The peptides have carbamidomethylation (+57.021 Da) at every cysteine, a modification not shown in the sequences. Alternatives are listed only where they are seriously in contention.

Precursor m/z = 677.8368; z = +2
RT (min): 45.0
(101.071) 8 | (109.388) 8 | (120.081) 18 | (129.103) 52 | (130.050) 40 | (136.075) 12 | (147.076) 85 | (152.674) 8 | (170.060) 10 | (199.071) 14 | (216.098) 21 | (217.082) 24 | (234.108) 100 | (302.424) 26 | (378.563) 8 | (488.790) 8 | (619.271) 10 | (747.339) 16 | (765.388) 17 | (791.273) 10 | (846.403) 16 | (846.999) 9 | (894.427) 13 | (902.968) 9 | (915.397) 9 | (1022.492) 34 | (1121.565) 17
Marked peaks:
immonium Q	101.07
immonium F	120.08
y1-NH3	130.05
y1	147.08
y2-H2O	216.10
y2-NH3	217.08
y2	234.11
int. PSGTFE	619.27
b7	765.39
b8	894.43
b9	1022.49
b10	1121.57
Hits: {"KFPSGTFEQVSQ": 0.90}
Modified residues: none
Formula: C61H91N15O20
Precursor error: +1.9 ppm
Matched intensity: 64%
Bonds covered: 5 of 11
Species: Homo sapiens
Precursor neutral mass: 1353.659 Da
Peptide ends: one end was not made by the enzyme
Residues whose order the peaks leave open: K1-F7

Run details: The sample was prepared from Homo sapiens. Hyaluronidase treatment, MARS Hu7 depletion, reduction/alkylation, ethanol precipitation, trypsin digestion, 30 kDa filter and C18 cleanup, iRT spike-in; EASY-nLC 1000 nano C18 125 min gradient on Q Exactive HF-X, DIA and DDA. Conditions of this sample: material: synovial fluid; clinical group: knee osteoarthritis. Enzymatic digestion was performed using trypsin. Fragmentation was carried out by HCD, with Q Exactive HF-X as the instrument.